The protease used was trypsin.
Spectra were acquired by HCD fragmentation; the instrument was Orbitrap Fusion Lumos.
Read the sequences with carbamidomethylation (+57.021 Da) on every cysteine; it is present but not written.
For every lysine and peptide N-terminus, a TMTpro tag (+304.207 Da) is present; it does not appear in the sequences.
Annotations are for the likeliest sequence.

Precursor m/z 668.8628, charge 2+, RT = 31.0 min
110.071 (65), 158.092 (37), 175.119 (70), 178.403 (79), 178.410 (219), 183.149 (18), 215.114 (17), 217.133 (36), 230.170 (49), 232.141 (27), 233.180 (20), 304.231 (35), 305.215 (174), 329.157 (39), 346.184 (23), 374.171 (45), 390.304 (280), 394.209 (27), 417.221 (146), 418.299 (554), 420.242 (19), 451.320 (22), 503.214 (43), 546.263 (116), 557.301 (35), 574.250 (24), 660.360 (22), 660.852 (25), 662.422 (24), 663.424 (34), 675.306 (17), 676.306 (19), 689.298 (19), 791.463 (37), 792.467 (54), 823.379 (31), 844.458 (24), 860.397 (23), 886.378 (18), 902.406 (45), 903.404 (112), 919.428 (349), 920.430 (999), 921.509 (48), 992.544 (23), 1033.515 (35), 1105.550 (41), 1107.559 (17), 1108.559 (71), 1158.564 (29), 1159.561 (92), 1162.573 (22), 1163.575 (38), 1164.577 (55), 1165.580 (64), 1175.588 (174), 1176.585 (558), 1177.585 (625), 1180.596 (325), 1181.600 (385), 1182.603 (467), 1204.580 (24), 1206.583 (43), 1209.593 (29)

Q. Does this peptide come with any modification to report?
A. No, none.

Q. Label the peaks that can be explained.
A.
418.299: b1+
919.428: y8+
390.304: a1+
305.215: intact tag
417.221: y4+
546.263: y5+
175.119: y1+
374.171: internal-PFE
902.406: y8-NH3+
503.214: internal-PFEE
329.157: y3-NH3+
158.092: y1-NH3+
791.463: b4+
232.141: y2+
662.422: b3+
574.250: internal-PFEEA
346.184: y3+
675.306: y6+
215.114: y2-NH3+

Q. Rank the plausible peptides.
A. {"IPFEEANGR": "very strong"}

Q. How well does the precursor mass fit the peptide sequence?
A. Calc. m/z 668.8627, error +0.2 ppm.

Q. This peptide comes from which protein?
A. Sentrin-specific protease 6 (SENP6, Q9GZR1), residues 583 to 591.

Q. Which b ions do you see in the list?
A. b1, b3 and b4.